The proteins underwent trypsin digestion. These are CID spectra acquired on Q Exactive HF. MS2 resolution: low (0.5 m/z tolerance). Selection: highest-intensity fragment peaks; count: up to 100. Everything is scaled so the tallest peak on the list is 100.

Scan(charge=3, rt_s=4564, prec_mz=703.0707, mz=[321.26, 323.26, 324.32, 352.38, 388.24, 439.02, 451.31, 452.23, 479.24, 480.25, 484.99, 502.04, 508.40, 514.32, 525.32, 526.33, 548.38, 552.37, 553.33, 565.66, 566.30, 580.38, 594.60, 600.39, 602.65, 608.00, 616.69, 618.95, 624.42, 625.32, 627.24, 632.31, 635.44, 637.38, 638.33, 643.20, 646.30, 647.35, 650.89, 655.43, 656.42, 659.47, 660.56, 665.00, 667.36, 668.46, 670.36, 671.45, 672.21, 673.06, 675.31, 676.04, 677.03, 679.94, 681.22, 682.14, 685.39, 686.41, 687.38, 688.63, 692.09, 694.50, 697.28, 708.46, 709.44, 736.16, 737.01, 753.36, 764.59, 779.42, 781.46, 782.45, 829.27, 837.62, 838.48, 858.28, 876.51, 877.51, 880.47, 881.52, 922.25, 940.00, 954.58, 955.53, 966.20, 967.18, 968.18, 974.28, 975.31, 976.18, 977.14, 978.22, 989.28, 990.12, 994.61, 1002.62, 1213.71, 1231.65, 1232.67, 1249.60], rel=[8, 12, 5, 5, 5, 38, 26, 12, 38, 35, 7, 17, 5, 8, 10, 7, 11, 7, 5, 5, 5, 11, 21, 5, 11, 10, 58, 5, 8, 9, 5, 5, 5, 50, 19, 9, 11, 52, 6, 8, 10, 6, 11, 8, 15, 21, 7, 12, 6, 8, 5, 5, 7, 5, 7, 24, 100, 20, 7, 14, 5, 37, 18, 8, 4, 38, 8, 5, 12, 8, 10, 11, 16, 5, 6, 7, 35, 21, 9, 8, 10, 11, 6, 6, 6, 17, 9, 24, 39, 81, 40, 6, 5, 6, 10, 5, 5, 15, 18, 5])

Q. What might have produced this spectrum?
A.
  (tmtpro)-LREGLEAGTPAAGEK(tmtpro) - high, 99%

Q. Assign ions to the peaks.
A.
439.02 → y6++
451.31 → y1
502.04 → b6++
580.38 → y2
616.69 → b9++
637.38 → y3
638.33 → y3 iso1
665.00 → b10++
685.39 → b3-H2O
686.41 → b3-H2O iso1
697.28 → prec-H2O+++
708.46 → y4
709.44 → y4 iso1
736.16 → b12++
764.59 → b13++
779.42 → y5
829.27 → b14++
876.51 → y6
877.51 → y6 iso1
1002.62 → b6
1213.71 → b9-H2O
1231.65 → b9